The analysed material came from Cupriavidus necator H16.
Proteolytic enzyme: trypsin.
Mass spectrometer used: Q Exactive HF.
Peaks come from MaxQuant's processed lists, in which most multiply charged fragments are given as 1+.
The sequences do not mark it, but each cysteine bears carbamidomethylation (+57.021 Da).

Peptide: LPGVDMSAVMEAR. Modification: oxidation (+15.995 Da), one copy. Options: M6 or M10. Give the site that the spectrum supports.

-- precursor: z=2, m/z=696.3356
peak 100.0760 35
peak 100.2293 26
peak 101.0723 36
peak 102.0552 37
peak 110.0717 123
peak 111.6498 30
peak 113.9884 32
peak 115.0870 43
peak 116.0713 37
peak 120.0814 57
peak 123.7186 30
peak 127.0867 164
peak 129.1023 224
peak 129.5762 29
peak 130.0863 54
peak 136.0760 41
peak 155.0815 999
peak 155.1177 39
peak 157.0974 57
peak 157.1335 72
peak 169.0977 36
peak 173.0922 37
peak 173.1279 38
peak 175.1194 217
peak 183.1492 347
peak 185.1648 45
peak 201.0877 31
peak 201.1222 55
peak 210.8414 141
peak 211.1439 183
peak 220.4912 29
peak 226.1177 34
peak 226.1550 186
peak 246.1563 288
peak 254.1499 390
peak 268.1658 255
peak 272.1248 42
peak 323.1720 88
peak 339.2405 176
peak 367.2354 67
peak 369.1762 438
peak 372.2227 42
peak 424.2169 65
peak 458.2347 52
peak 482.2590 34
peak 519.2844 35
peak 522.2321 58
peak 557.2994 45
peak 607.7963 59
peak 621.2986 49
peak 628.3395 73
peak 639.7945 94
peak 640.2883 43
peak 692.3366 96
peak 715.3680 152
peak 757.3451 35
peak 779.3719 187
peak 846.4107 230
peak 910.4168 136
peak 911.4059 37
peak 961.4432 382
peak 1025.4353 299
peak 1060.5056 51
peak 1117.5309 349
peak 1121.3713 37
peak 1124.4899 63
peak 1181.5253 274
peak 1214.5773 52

Checked against y(4) at 522.2321, y(6) at 692.3366 and y(7) at 779.3719: M10 fits, no fit for M6. LPGVDMSAVM(ox)EAR, with M10 as the site.

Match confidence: 99%
Ions assigned: 175.1194 = y(1), 246.1563 = y(2), 522.2321 = y(4), 621.2986 = y(5), 692.3366 = y(6), 779.3719 = y(7), 910.4168 = y(8), 1025.4353 = y(9), 1124.4899 = y(10), 1181.5253 = y(11), 639.7945 = y(12) 2+, 211.1439 = b(2), 268.1658 = b(3), 367.2354 = b(4), 482.2590 = b(5), 458.2347 = y(4)-CH4SO, 557.2994 = y(5)-CH4SO, 628.3395 = y(6)-CH4SO, 715.3680 = y(7)-CH4SO, 846.4107 = y(8)-CH4SO, 961.4432 = y(9)-CH4SO, 1060.5056 = y(10)-CH4SO, 1117.5309 = y(11)-CH4SO, 1214.5773 = y(12)-CH4SO, 607.7963 = y(12)-CH4SO 2+, 183.1492 = a(2), 339.2405 = a(4), 254.1499 = internal-PGV, 272.1248 = internal-GVD, 369.1762 = internal-PGVD, 102.0552 = imm. E